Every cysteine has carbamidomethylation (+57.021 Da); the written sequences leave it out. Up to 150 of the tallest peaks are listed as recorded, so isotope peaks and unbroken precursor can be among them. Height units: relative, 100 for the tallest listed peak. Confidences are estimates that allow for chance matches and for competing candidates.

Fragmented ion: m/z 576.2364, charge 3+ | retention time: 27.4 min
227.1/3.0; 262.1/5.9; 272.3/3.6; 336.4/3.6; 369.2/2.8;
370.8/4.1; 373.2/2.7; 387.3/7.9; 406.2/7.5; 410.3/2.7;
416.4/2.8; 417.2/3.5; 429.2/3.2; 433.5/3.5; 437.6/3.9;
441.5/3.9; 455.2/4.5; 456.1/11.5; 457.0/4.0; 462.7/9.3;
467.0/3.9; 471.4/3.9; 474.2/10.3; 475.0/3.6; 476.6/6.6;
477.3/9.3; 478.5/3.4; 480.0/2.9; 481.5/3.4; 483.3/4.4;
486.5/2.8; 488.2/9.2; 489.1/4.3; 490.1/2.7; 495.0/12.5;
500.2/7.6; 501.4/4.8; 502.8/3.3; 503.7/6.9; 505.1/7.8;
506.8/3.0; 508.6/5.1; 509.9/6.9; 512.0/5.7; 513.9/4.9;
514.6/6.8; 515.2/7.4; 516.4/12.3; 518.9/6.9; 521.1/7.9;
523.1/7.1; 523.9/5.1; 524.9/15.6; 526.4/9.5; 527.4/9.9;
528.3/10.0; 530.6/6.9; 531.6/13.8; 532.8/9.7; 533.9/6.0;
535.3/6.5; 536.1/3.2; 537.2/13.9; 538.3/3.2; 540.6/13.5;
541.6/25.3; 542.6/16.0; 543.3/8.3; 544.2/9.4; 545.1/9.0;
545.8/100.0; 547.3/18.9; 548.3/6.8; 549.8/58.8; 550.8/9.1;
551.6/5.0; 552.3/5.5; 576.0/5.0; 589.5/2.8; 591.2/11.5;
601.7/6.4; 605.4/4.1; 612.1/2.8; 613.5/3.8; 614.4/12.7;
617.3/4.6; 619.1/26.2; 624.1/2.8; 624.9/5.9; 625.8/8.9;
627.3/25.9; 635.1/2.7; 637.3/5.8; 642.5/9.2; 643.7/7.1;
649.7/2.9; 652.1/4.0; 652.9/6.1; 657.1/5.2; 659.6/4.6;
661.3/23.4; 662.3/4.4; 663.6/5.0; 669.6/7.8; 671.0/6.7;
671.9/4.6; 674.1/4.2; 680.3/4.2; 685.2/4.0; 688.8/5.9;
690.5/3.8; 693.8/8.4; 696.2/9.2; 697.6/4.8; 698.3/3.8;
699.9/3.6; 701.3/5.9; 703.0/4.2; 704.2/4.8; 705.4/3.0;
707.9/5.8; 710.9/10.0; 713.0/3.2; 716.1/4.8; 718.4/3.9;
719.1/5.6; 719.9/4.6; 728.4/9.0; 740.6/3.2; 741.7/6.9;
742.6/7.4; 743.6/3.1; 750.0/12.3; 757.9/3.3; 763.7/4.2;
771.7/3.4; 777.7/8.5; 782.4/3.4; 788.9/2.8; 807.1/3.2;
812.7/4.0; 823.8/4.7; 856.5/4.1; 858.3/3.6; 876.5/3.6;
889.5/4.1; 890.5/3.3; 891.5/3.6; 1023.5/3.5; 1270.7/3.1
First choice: [Gln->pyro-Glu]-QCDSYPCKNNAVCK
Est. probability: 0.99
Alternative assignments: -
Explained intensity: 22%; Bonds covered: 7 of 13; Order taken from the database: Q1-C2, D3-S4, P6-N9, C13-K14
Interpreted peaks: y3 406.2, y4 477.3, y5 591.2, y9^2 545.8, y10^2 627.3, y12^2 728.4, b4 474.2, b5 637.3, b10^2 625.8, b11^2 661.3, b12^2 710.9, b4-18 456.1, b4-18+i 457.0, b4+i 475.0

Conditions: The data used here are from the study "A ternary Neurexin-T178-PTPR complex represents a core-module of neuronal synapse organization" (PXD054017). Organisms in this study: Mus musculus and Rattus norvegicus. Experimental condition: material: brain membrane fraction; treatment: affinity purification with anti-NRX1-3; method: Orbitrap Elite, CID top10. The protein sample was treated with trypsin for digestion. MS/MS fragmentation: CID. Fragment m/z values are accurate only to about 0.5.